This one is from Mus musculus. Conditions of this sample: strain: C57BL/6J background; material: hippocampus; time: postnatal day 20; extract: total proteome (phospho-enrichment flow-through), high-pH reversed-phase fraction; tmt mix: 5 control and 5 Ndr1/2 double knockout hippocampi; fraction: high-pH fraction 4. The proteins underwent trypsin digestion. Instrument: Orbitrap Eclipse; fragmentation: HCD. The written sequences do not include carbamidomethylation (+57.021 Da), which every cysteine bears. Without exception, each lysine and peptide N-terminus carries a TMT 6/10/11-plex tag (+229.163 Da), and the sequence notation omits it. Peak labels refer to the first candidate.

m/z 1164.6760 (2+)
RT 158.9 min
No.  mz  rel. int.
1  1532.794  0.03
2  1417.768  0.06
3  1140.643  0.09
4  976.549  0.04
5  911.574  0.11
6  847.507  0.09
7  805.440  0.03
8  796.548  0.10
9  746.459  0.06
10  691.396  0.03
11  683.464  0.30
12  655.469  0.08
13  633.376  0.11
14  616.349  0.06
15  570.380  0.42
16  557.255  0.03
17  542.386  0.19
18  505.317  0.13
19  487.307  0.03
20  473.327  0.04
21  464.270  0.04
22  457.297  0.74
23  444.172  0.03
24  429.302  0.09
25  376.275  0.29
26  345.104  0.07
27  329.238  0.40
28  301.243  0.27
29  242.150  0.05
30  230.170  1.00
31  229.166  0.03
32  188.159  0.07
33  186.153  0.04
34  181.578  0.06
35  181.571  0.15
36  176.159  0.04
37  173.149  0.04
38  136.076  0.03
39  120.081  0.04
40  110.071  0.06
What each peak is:
230.170: whole tag
242.150: int(QL)
301.243: a1
329.238: b1
345.104: int(N(deam)GGD)
376.275: y1
429.302: a2
457.297: b2
487.307: y2-H2O
505.317: y2
542.386: a3
570.380: b3
616.349: y3-NH3
633.376: y3
655.469: a4
683.464: b4
746.459: y4
796.548: b5
847.507: y5
911.574: b6
976.549: y6
1140.643: b9
1417.768: y11
1532.794: y12
Leading candidate: VQLLLN(deam)GGDVLETLQEK [secure]
PTMs: deamidation on N6; Formula: C98[13C]8H180N22[15N]2O33; Error: +0.9 ppm; Matched intensity: 86%; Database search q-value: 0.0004; Protein: Glutamate--cysteine ligase catalytic subunit (Gclc, P97494); Residues: 65-81; Protein's organism: Mus musculus